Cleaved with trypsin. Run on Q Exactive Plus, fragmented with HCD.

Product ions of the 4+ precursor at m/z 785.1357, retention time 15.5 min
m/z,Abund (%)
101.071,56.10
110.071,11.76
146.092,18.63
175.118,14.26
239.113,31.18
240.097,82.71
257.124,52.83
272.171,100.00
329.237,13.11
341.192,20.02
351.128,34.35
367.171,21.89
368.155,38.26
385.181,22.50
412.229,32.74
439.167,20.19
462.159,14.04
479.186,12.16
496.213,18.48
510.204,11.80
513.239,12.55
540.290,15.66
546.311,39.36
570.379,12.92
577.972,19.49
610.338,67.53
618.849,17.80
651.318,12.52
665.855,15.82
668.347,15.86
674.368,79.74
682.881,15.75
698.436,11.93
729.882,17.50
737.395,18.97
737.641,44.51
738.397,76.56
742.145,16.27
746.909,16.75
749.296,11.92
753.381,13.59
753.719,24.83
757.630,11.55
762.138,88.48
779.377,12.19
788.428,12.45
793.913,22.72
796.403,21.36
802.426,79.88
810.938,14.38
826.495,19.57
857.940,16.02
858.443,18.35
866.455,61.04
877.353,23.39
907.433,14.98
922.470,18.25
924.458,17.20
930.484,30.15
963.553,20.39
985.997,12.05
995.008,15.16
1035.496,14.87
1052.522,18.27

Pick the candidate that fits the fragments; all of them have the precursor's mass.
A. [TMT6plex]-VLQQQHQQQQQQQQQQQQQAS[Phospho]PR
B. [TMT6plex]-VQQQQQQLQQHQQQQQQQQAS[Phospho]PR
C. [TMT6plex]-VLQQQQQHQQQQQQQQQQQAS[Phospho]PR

A
Series b and y, matched ions: 16 for A, 8 for B and 14 for C.

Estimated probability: 99%
Peak assignments:
* 175.118 = y1
* 272.171 = y2
* 439.167 = y3
* 510.204 = y4
* 329.237 = b1
* 570.379 = b3
* 698.436 = b4
* 826.495 = b5
* 963.553 = b6
* 546.311 = b7++
* 610.338 = b8++
* 674.368 = b9++
* 738.397 = b10++
* 802.426 = b11++
* 866.455 = b12++
* 930.484 = b13++
* 341.192 = y3-H3PO4
* 412.229 = y4-H3PO4
* 540.290 = y5-H3PO4
* 668.347 = y6-H3PO4
* 749.296 = y6-NH3
* 796.403 = y7-H3PO4
* 877.353 = y7-NH3
* 924.458 = y8-H3PO4
* 1052.522 = y9-H3PO4
* 665.855 = b9-NH3++
* 729.882 = b10-NH3++
* 793.913 = b11-NH3++
* 857.940 = b12-NH3++
* 985.997 = b14-NH3++
* 257.124 = internal QQ
* 385.181 = internal QQQ
* 513.239 = internal QQQQ
* 101.071 = imm Q
* 110.071 = imm H
* 858.443 = b12-NH3++ iso1